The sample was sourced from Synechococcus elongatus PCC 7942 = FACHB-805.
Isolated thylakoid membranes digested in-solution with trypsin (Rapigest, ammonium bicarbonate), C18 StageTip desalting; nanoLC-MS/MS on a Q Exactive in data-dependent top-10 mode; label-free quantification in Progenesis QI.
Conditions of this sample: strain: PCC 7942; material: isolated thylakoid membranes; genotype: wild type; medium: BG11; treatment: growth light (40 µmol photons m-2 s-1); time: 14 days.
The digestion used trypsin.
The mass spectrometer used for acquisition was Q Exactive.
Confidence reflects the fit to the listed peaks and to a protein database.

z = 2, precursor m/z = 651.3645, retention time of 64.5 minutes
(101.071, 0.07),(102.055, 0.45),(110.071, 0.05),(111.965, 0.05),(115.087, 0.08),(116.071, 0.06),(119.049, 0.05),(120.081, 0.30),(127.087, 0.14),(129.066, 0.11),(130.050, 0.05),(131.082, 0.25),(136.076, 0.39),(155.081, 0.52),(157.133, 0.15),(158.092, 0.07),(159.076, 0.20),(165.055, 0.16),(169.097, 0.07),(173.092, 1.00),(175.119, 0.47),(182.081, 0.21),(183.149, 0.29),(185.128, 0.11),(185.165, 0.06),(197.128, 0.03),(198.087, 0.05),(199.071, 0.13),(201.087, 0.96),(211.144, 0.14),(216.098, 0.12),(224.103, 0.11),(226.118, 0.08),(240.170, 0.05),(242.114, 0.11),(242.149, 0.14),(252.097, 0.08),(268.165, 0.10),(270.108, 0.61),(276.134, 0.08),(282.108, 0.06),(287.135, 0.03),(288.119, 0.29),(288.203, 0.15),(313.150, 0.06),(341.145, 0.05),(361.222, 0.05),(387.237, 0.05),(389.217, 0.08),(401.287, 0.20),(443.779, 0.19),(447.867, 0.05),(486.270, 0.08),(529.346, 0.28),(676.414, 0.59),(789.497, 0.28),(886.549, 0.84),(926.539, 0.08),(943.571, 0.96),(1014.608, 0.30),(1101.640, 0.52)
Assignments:
175.12  y1
288.20  y2
401.29  y3
529.35  y4
676.41  y5
789.50  y6
886.55  y7
443.78  y7++
943.57  y8
1014.61  y9
1101.64  y10
201.09  b2
288.12  b3
158.09  y1-NH3
926.54  y8-NH3
270.11  b3-H2O
341.15  b4-H2O
173.09  a2
127.09  int. GP-CO
129.07  int. AG
131.08  int. SA-CO
155.08  int. GP
159.08  int. SA
183.15  int. PL-CO
198.09  int. SAG-H2O
211.14  int. PL
216.10  int. SAG
226.12  int. AGP
242.15  int. QL
268.17  int. GPL
276.13  int. FQ
313.15  int. SAGP
389.22  int. LFQ
486.27  int. PLFQ
101.07  Imm-Q
102.06  Imm-E
120.08  Imm-F
Top candidate: AESAGPLFQLLR
Confidence: 99%
PTMs: none; Formula: C59H96N16O17; Calculated mass: 1300.7139 Da; Source protein: Methyltransferase type 11 domain-containing protein (Synpcc7942_0496, Q31QZ1); Residues: 212-223; Organism: Synechococcus elongatus; Neutral mass: 1300.714 Da